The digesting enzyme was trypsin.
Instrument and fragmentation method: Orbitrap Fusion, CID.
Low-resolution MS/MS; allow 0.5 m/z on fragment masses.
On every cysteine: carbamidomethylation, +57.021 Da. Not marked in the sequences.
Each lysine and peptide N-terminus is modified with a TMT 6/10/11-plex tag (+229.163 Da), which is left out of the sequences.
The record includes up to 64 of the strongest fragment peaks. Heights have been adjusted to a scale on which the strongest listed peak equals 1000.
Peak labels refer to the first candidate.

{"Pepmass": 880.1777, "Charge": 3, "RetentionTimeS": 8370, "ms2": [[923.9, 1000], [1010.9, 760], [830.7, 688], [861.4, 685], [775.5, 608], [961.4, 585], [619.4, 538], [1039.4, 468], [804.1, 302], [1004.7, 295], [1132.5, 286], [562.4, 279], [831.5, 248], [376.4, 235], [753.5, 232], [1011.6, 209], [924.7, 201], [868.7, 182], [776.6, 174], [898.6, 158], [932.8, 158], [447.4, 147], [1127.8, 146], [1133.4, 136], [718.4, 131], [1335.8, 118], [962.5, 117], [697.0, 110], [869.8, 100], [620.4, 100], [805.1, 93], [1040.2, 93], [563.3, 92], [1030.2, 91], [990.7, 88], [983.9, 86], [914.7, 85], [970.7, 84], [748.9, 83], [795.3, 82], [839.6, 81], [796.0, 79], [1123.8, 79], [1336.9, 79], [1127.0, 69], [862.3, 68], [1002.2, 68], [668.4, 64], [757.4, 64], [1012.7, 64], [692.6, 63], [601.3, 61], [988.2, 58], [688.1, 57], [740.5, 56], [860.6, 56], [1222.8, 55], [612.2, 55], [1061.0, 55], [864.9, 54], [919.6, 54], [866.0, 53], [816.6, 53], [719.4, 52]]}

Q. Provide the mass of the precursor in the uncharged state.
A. Neutral mass = 3 × (m/z − 1.00728) = 2637.511 Da.

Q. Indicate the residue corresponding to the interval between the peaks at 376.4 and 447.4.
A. Difference 71.0, in line with alanine (A) (residue mass 71.0).

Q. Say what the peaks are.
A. 376.4 (y1); 447.4 (y2); 562.4 (y3); 563.3 (y3 13C); 619.4 (y4); 620.4 (y4 13C); 668.4 (b12^2); 688.1 (b13-H2O^2); 697.0 (b13^2); 718.4 (y5); 719.4 (y5 13C); 753.5 (b14^2); 775.5 (y6); 776.6 (y6 13C); 804.1 (b15^2); 830.7 (b16-H2O^2); 839.6 (b16^2); 898.6 (b8); 923.9 (b18-H2O^2); 932.8 (b18^2); 961.4 (b19^2); 1004.7 (y19^2); 1010.9 (b20^2); 1030.2 (b21-H2O^2); 1039.4 (b21^2); 1132.5 (b23^2); 1222.8 (b11); 1335.8 (b12); 1336.9 (b12 13C)

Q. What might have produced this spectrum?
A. LGGSSGPLPQVIGLTASVGVGDAK (very strong)

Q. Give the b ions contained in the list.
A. b8, b11, b12, b13, b14, b15, b16, b18, b19, b20, b21 and b23.